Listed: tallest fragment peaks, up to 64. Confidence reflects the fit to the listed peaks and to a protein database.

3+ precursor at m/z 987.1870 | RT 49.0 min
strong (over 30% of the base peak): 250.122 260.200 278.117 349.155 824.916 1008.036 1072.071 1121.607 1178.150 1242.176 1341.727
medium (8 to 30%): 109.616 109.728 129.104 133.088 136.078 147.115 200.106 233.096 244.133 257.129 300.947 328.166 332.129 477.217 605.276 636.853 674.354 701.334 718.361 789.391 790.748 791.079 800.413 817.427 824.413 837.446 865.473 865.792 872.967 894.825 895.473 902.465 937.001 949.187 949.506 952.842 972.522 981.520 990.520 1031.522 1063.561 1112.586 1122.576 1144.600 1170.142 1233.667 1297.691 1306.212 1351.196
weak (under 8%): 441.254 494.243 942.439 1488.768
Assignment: NYAQQLVQAAQAGKTDKIEIDNNADLK (confidence 99%)
Mods: none
Monoisotopic mass: 2958.5047 Da
Precursor error: +11.6 ppm
Explained intensity: 79%
Cleavages seen: 20 of 26
Order not shown by the fragments: N1-Y2, G13-K14, T15-D16, N22-D25
Peak labels: 147.115 y1 | 260.200 y2 | 674.354 y6 | 789.391 y7 | 902.465 y8 | 1031.522 y9 | 1144.600 y10 | 636.853 y11++ | 1488.768 y13 | 837.446 y15++ | 872.967 y16++ | 937.001 y17++ | 972.522 y18++ | 1008.036 y19++ | 1072.071 y20++ | 1121.607 y21++ | 1178.150 y22++ | 1242.176 y23++ | 1306.212 y24++ | 1341.727 y25++ | 894.825 y25+++ | 278.117 b2 | 349.155 b3 | 477.217 b4 | 605.276 b5 | 718.361 b6 | 817.427 b7 | 129.104 y1-H2O | 1063.561 y20-NH3++ | 1112.586 y21-H2O++ | 1233.667 y23-NH3++ | 1297.691 y24-NH3++ | 332.129 b3-NH3 | 701.334 b6-NH3 | 800.413 b7-NH3 | 250.122 a2 | 981.520 parent-NH3+++ | 200.106 int AQ | 244.133 int DK | 257.129 int QQ | 328.166 int AQQ | 441.254 int AQQL | 136.078 imm(Y)

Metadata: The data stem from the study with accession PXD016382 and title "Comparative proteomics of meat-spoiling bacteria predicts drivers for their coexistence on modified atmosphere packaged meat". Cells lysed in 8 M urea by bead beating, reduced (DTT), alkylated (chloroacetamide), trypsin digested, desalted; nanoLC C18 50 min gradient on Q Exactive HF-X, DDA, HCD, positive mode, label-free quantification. Sample details: material: bacterial cells; medium: meat simulation medium; time: exponential growth phase. Proteins were cut into peptides with trypsin. Instrument used: Q Exactive HF-X. Fragmentation used: HCD.